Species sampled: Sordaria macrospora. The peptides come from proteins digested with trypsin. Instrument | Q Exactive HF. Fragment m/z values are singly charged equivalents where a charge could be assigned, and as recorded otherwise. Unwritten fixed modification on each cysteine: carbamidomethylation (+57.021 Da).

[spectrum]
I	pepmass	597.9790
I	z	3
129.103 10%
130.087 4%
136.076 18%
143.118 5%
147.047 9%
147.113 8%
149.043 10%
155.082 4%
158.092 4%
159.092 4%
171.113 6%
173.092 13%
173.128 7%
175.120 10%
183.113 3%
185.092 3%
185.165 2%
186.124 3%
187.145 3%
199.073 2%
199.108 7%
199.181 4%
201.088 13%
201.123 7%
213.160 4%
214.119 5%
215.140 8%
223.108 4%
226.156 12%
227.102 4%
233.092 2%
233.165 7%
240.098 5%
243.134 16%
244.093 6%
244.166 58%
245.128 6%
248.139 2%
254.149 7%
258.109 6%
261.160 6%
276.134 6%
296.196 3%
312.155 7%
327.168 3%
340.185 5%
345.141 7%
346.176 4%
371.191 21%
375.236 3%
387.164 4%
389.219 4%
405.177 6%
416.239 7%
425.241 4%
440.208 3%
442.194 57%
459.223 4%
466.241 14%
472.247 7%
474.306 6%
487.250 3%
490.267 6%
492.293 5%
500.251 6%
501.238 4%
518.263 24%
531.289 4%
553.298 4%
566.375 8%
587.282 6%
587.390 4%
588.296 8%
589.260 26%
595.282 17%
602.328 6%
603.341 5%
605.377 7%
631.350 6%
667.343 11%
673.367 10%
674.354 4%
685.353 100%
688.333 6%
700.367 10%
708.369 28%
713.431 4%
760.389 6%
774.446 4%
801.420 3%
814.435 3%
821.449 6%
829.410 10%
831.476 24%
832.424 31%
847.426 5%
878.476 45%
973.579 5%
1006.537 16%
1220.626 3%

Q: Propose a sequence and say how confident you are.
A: IEQFIESIFPTQDPK (almost certain, 99%)

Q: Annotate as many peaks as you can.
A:
685.35 → y6
244.17 → y2
442.19 → internal PTQD
832.42 → y7
518.26 → b4
371.19 → b3
243.13 → b2
226.16 → y2-18
667.34 → y6-18
129.10 → y1-18
829.41 → b7-18
588.30 → y5
147.11 → y1
215.14 → a2
345.14 → internal TQD
631.35 → b5
405.18 → internal EQF
500.25 → b4-18
490.27 → a4
760.39 → b6
847.43 → b7
387.16 → internal EQF-18
389.22 → internal QFI
346.18 → internal FPT
130.09 → y1-17
501.24 → b4-17
487.25 → y4
327.17 → internal PTQ

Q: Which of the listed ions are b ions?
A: b2, b3, b4, b5, b6 and b7.

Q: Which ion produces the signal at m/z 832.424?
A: The ion y7 accounts for m/z 832.424: the last 7 residues (FPTQDPK), charge 1+.

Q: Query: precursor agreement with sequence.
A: Taking 597.9770 as the calculated m/z, the error equals +3.4 ppm.

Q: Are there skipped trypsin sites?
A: The peptide contains none.